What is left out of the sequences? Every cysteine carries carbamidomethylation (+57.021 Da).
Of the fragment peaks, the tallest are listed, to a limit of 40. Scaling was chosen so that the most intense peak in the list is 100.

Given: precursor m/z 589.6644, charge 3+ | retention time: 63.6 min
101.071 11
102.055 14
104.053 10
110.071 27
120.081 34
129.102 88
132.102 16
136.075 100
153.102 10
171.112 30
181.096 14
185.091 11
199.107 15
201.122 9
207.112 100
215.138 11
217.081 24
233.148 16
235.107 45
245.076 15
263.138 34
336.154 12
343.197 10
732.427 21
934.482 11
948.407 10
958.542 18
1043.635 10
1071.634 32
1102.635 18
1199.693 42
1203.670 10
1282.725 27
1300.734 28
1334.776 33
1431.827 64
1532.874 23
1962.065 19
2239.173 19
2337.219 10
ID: AYTPPSLKAVQHLQTI
Reliability: fairly high, 90%
Mods: none
Chemical formula: C81H131N21O23
Theoretical neutral mass: 1765.9727 Da
Intensity explained: 52%
Bond coverage: 5 of 15
Source protein: Protein phosphatase 1 regulatory subunit 1B (Ppp1r1b, Q60829)
Residues: 73-88
Order not shown by the fragments: A1-Y2, P5-Q14
Peak assignments: 101.071 [immonium Q] | 110.071 [immonium H] | 132.102 [y1] | 136.075 [immonium Y] | 171.112 [int(AV)] | 181.096 [int(TP-H2O)] | 185.091 [int(PS)] | 199.107 [int(TP)] | 201.122 [int(SL)] | 207.112 [a2] | 215.138 [y2-H2O] | 233.148 [y2] | 235.107 [b2] | 336.154 [b3] | 343.197 [y3-H2O] | 1334.776 [y12] | 1431.827 [y13] | 1532.874 [y14]

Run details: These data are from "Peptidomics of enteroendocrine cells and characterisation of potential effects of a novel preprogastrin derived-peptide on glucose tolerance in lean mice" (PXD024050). Source organism: Mus musculus. The peptides were measured without protease digestion. The instrument used was Q Exactive.